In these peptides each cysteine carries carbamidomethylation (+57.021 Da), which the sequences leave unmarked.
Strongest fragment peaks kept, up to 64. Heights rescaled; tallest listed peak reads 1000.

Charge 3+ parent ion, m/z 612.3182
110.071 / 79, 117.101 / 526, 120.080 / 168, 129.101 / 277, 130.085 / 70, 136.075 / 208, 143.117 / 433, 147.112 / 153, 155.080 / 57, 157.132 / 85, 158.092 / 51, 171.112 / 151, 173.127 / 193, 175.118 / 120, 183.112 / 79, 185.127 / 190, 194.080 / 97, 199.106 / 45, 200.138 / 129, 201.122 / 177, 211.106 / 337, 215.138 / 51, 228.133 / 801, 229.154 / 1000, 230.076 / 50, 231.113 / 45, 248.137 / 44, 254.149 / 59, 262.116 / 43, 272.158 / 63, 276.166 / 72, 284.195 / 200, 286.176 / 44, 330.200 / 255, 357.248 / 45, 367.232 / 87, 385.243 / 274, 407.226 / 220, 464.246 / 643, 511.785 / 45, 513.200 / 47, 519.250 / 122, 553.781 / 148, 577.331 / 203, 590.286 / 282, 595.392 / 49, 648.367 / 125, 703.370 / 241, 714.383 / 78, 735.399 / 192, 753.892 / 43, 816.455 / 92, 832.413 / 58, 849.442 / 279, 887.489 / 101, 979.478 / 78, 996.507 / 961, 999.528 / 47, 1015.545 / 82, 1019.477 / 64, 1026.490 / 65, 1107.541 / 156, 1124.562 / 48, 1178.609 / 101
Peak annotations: y1 +R = 175.12, y2 +T = 276.17, y4 +NE = 519.25, y5 +A = 590.29, y6 +L = 703.37, y7 +L = 816.46, y8 +A = 887.49, y9 +Q = 1015.55, y10 +Y = 1178.61, b2 +AV = 171.11, b9 = 1019.48, y1-NH3 = 158.09, a2 = 143.12, Imm-Y = 136.08
Proposed sequence: AVDNEKYQALLANETR (almost certain)
Theoretical neutral mass: 1833.9221 Da | Precursor mass error: +5.8 ppm | Intensity explained: 19% | Observed mass: 1833.933 Da | Stretches of unproven order: A1-V2, D3-K6, N13-E14
Looks chimeric with: VQFNSAIGPYK (2+, m/z 612.32): y1 = 147.11, b2 = 228.13, y3 = 407.23, y4 = 464.25, y5 = 577.33, y6 = 648.37, y7 = 735.40, y8 = 849.44, y9 = 996.51, y10 = 1124.56

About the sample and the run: Experimental condition: organism: human gut metagenome; material: feces (ex vivo cultured gut microbiota). Digestion of the proteins employed trypsin. Mass spectrometer Orbitrap Exploris 480, fragmentation HCD.